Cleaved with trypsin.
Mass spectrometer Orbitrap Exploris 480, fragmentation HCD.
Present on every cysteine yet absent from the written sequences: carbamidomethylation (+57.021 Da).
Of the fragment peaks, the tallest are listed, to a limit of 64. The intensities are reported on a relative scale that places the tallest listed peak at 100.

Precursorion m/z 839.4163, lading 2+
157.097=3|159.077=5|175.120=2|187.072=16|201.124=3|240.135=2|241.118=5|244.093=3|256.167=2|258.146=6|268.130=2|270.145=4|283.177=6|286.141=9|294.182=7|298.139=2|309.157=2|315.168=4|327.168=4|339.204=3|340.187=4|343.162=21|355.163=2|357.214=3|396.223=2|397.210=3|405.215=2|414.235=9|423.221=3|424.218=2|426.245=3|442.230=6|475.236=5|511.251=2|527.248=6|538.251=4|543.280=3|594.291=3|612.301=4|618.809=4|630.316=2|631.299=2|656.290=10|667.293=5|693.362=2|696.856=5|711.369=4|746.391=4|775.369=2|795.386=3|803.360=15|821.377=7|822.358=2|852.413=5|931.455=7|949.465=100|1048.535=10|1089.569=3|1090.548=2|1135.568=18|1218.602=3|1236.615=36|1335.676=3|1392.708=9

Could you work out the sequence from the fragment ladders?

The precursor sits at m/z 839.4163 with charge 2+, so the neutral mass is 1676.818 Da.

y ions read from the C-terminal end; the starting point is water plus a proton (19.018):
y2 294.182: +275.164 = a gap (could be F + K, in either order)
y3 423.221: +129.039 = E
y4 538.251: +115.030 = D
y5 667.293: +129.042 = E
y6 795.386: +128.093 = K
y7 852.413: +57.027 = G
y8 949.465: +97.052 = P
y9 1048.535: +99.070 = V
y10 1135.568: +87.033 = S
y11 1236.615: +101.047 = T
y12 1335.676: +99.061 = V
y13 1392.708: +57.032 = G
MH+ exceeds the last y ion by 285.12, corresponding to an unread stretch

b series read N-terminus first; origin at a proton (1.007):
b ion 187.072: +186.065 = a gap (could be W, or A + D, or E + G, in either order)
b ion 286.141: +99.069 = V
b ion 343.162: +57.021 = G
b ion 442.230: +99.068 = V
b ion 543.280: +101.050 = T
b ion 630.316: +87.036 = S

That gives <gap 186.065>VGVTSVPGKEDE<gap 275.164>; these steps do not settle the rest.

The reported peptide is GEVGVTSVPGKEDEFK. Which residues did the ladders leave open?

GE accounts for the 186.065 gap (calc. 186.064).
FK accounts for the 275.164 gap (calc. 275.163).
Whole peptide: calculated 1676.826 Da, measured 1676.818.

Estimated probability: 0.90
Annotation: VG internal 157.10, a2 159.08, b2 187.07, VT internal 201.12, VGV internal 256.17, a3 258.15, b3-H2O 268.13, PGK internal 283.18, b3 286.14, y2 294.18, a4 315.17, b4 343.16, VGVT internal 357.21, y3-H2O 405.22, a5 414.24, y3 423.22, b5-H2O 424.22, b5 442.23, y8++ 475.24, PGKED internal 527.25, y4 538.25, b6 543.28, b7-H2O 612.30, y11++ 618.81, b7 630.32, PGKEDE internal 656.29, y5 667.29, y13++ 696.86, b8-H2O 711.37, y14++ 746.39, y6 795.39, y7 852.41, y8-H2O 931.46, y8 949.47, y9 1048.54, y10 1135.57, y11-H2O 1218.60, y11 1236.62, y12 1335.68, y13 1392.71